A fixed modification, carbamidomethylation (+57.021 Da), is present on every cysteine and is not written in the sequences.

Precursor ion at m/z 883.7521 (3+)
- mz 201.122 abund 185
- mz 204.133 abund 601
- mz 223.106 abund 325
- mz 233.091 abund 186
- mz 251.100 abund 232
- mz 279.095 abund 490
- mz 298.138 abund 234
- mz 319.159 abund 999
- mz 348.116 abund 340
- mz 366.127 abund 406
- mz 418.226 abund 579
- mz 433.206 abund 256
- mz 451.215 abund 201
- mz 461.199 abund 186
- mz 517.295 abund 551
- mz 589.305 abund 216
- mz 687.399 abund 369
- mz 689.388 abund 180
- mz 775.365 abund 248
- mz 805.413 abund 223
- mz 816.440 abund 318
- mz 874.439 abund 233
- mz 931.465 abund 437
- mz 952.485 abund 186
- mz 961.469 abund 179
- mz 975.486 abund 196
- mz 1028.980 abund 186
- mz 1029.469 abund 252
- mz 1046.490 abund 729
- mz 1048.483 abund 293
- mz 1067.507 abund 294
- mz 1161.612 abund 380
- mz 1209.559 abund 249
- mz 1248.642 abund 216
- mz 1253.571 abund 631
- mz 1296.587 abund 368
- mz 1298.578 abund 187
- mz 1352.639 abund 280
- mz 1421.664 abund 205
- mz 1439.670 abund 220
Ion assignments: 201.122 [int(SI)]; 204.133 [y2]; 251.100 [a2]; 279.095 [b2]; 319.159 [y3]; 348.116 [b3-18]; 366.127 [b3]; 418.226 [y4]; 461.199 [b4-18]; 517.295 [y5]; 687.399 [y7]; 805.413 [b7]; 816.440 [y8]; 931.465 [y9]; 952.485 [b8]; 1029.469 [y10-17]; 1046.490 [y10]; 1067.507 [b9]; 1209.559 [y11]; 1253.571 [b11]; 1296.587 [y12]; 1352.639 [b12]; 1421.664 [b13-18]; 1439.670 [b13]
Possible sequences:
- YDSILGRFDGEVSYDDEGIVVDGK with an M+1 precursor - 90%
Molecular formula: C116H174N28O43
Explained intensity: 71%
Neutral mass: 2648.234 Da (M+1 peak)

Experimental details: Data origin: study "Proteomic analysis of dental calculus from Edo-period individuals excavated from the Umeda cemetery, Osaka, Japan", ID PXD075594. Conditions of this sample: organism: Homo sapiens; material: dental calculus (archaeological). Cleaved with trypsin. Fragmentation: HCD; instrument: Q Exactive Plus.